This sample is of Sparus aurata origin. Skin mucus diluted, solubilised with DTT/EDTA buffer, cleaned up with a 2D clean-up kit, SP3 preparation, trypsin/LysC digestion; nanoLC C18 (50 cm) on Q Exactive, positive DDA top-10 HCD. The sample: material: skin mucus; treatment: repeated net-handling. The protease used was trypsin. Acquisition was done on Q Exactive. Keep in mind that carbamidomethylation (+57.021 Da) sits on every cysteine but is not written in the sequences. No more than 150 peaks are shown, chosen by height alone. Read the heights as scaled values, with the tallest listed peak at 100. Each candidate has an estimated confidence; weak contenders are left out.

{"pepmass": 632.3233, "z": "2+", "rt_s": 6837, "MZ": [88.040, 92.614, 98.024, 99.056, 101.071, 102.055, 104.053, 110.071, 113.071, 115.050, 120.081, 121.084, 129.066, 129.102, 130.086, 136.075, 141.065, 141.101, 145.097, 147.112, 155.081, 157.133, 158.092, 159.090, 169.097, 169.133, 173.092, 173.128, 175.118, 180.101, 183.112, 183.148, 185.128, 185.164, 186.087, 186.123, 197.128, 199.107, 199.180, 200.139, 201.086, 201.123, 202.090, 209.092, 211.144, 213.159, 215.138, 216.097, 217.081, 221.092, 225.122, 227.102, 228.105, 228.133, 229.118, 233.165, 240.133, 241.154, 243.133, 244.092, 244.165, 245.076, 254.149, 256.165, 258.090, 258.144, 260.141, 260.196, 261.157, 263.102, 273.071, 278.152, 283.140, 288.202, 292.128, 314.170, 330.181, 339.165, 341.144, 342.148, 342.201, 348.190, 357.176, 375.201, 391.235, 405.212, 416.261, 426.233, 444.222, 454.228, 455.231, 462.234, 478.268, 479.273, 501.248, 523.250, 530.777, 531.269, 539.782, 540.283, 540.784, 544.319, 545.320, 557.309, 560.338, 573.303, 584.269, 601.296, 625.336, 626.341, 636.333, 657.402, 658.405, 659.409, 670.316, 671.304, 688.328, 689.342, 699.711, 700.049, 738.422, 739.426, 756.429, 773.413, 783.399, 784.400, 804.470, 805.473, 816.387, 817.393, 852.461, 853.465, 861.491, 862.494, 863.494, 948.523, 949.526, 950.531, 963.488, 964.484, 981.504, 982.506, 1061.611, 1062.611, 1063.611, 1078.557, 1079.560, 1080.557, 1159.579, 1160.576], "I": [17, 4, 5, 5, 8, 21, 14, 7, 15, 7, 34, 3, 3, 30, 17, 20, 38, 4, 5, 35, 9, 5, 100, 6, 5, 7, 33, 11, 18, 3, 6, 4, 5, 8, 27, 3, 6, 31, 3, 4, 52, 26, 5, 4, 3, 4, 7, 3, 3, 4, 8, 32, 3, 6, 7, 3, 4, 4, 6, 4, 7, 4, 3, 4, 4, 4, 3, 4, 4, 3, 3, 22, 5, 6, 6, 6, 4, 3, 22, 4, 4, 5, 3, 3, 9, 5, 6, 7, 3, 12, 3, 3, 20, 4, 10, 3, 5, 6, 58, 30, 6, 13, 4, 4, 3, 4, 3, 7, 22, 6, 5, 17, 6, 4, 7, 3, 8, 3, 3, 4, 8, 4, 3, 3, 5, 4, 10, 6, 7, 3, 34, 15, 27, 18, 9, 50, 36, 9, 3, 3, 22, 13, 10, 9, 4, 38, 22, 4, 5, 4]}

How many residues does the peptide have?
The peptide has 11 residues.

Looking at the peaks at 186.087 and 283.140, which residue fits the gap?
The gap is 97.053, which matches proline (P), residue mass 97.053.

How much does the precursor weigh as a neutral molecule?
M = (m/z − 1.00728) × 2 = 1262.632 Da.

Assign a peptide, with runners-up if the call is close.
NAPENLFSIMK [99%]

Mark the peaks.
102.055 immonium E; 104.053 immonium M; 120.081 immonium F; 121.084 immonium F isotope; 129.102 y1-H2O+; 130.086 y1-NH3+; 147.112 y1+; 158.092 a2+; 186.087 b2+; 260.141 y2-H2O+; 278.152 y2+; 283.140 b3+; 330.181 internal-LFS-H2O; 339.165 internal-ENL-H2O; 341.144 internal-PEN; 342.148 internal-PEN isotope; 348.190 internal-LFS; 357.176 internal-ENL; 375.201 internal-NLF; 391.235 y3+; 454.228 internal-PENL; 455.231 internal-PENL isotope; 462.234 internal-NLFS; 478.268 y4+; 479.273 y4+ isotope; 530.777 y9-H2O++; 531.269 y9-NH3++; 539.782 y9++; 540.283 y9++ isotope; 540.784 y9++ 2nd isotope; 601.296 internal-PENLF; 625.336 y5+; 626.341 y5+ isotope; 688.328 internal-PENLFS; 738.422 y6+; 739.426 y6+ isotope; 852.461 y7+; 853.465 y7+ isotope; 963.488 y8-H2O+; 964.484 y8-NH3+; 981.504 y8+; 982.506 y8+ isotope; 1078.557 y9+; 1079.560 y9+ isotope; 1080.557 y9+ 2nd isotope

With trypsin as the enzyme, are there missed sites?
Zero missed sites.